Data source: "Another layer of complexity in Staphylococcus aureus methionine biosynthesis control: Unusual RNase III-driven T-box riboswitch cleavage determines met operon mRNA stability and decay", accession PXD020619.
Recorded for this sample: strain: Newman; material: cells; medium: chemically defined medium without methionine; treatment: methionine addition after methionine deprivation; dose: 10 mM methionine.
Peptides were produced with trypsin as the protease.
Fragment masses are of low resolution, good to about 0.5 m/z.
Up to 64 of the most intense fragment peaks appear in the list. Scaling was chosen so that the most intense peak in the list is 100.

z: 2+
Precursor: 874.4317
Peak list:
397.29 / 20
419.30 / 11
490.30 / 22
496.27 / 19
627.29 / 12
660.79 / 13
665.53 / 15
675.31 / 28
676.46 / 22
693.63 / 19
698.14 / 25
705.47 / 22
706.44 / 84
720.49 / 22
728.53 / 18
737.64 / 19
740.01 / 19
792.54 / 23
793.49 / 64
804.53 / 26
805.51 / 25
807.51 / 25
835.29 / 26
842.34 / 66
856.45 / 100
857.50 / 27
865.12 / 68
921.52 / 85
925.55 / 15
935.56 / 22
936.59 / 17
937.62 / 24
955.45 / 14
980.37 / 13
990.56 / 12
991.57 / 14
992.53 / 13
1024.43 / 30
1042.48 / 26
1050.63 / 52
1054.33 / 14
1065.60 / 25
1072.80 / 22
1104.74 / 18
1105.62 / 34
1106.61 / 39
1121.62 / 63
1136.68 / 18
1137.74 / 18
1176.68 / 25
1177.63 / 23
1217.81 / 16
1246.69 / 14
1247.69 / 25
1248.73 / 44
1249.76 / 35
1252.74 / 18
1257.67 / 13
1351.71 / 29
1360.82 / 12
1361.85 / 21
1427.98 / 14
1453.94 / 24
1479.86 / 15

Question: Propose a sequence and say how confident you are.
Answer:
- M(+15.99)FGFQAEGASPIVQNK(+8.01) (near certain, 99%)

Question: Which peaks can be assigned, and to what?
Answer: y3 = 397.29, y4 = 496.27, y6 = 706.44, y7 = 793.49, y9 = 921.52, y10 = 1050.63, y11 = 1121.62, b5 = 627.29, b9 = 955.45, b10 = 1042.48, b13 = 1351.71, b14 = 1479.86, b10-H2O = 1024.43, p-H2O++ = 865.12

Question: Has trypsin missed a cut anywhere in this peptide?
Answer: No missed cleavages.

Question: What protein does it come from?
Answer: Threonine synthase (thrC, A0A0H3KG89), residues 214 to 229.

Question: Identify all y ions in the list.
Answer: y3, y4, y6, y7, y9, y10 and y11.

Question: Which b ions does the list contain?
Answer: b5, b9, b10, b13 and b14.